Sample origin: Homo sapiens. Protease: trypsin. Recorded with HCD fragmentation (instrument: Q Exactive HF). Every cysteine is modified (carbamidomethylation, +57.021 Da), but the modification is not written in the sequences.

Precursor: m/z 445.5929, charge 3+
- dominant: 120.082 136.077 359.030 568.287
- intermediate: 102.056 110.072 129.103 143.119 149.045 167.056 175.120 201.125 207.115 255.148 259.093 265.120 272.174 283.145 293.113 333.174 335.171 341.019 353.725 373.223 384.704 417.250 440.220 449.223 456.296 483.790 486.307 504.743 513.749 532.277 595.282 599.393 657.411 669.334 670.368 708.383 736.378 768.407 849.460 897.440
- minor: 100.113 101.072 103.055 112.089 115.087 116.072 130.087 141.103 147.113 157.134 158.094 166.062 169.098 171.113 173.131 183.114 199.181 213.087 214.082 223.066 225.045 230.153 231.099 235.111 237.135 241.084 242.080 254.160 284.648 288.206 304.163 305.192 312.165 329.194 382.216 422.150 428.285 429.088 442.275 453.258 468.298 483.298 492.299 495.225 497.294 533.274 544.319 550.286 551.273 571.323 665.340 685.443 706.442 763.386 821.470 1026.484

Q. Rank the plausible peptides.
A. {"RPQADPALLTPR": "99%"}

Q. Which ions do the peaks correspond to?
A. y1 (175.120) | y2 (272.174) | y3 (373.223) | y4 (486.307) | y5 (599.393) | b2 (254.160) | b4 (453.258) | b5 (568.287) | b5²⁺ (284.648) | b6 (665.340) | b6²⁺ (333.174) | b7 (736.378) | b8 (849.460) | y1-NH3 (158.094) | y2-NH3 (255.148) | y4-H2O (468.298) | b2-NH3 (237.135) | a7 (708.383) | a8 (821.470) | immonium Q (101.072) | immonium R-NH3 (112.089)
Likely interfering peptide: FYEEVHDLER [z=3] - y2 (304.163) | y3 (417.250) | y4 (532.277) | y5 (669.334) | y6 (768.407)